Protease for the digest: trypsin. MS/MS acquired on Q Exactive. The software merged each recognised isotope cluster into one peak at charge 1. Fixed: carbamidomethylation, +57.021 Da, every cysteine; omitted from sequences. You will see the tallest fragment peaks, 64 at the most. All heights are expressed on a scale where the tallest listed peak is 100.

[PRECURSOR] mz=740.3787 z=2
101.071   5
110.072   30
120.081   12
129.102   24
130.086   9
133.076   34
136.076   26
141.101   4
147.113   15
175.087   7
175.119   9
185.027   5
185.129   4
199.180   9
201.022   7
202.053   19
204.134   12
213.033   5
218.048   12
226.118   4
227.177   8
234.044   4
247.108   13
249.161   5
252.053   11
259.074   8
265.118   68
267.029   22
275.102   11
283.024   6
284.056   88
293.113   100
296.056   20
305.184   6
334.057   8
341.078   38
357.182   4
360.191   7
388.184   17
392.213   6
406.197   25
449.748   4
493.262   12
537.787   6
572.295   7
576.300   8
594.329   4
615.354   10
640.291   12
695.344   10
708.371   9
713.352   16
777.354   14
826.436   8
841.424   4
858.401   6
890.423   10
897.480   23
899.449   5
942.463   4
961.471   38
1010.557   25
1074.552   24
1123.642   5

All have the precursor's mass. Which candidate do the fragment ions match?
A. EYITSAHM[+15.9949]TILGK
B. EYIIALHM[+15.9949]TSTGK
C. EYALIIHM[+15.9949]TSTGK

Candidate B, EYIIALHM[+15.9949]TSTGK. How many b and y ions match? 7 for A, 14 for B and 10 for C.

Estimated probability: 99%
Identified fragments:
- 293.113: b2
- 265.118: a2
- 961.471: y9
- 110.072: imm. H
- 136.076: imm. Y
- 1010.557: y10-CH4SO
- 406.197: b3
- 129.102: y1-H2O
- 1074.552: y10
- 897.480: y9-CH4SO
- 388.184: b3-H2O
- 147.113: y1
- 777.354: y7
- 493.262: y5
- 204.134: y2
- 640.291: y6
- 275.102: b2-H2O
- 890.423: y8
- 130.086: y1-NH3
- 199.180: int. II-CO
- 826.436: y8-CH4SO
- 227.177: int. II
- 576.300: y6-CH4SO
- 305.184: y3
- 537.787: y10++
- 392.213: y4
- 1123.642: y11-CH4SO
- 185.129: int. IA
- 594.329: y11++